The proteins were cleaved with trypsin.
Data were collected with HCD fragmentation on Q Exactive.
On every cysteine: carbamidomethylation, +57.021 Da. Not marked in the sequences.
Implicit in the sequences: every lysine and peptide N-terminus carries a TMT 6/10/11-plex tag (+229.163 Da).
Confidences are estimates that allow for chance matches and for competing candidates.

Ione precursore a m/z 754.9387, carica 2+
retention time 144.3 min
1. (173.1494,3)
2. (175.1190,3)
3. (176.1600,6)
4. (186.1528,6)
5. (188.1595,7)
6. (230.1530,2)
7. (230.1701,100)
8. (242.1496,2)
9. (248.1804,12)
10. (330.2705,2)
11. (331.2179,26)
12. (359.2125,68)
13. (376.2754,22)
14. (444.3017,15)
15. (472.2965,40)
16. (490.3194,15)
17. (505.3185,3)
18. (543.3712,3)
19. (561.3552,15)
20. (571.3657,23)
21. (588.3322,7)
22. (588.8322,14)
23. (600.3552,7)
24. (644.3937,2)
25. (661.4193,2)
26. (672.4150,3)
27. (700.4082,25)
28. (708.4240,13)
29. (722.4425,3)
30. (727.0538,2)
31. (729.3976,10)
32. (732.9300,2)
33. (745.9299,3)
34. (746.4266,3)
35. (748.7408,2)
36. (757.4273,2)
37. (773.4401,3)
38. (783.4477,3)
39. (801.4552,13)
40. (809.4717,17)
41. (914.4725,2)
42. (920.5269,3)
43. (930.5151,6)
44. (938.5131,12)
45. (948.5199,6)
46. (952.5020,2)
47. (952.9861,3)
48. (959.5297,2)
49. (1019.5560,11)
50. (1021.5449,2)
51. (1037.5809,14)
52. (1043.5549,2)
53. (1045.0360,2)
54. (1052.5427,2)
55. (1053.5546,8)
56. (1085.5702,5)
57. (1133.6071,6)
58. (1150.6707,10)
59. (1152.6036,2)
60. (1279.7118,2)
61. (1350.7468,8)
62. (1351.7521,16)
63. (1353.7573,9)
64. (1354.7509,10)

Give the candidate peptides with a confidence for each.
{"EIVETFANK": "near certain, 99%"}

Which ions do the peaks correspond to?
ion	m/z
y1	376.28
y2	490.32
y3	561.36
y4	708.42
y5	809.47
y6	938.51
y7	1037.58
y8	1150.67
b1	359.21
b2	472.30
b3	571.37
b4	700.41
b5	801.46
b6	948.52
b7	1019.56
b8	1133.61
b5-H2O	783.45
b6-H2O	930.52
a1	331.22
a2	444.30
a3	543.37
a4	672.42
a6	920.53
prec-H2O²⁺	745.93
prec-NH3²⁺	746.43
intact tag	230.17

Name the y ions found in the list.
y1, y2, y3, y4, y5, y6, y7 and y8.

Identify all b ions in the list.
b1, b2, b3, b4, b5, b6, b7 and b8.

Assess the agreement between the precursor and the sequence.
The calculated m/z equals 754.9399; accordingly, the error equals -1.6 ppm.

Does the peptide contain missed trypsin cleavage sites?
Missed cleavages: none.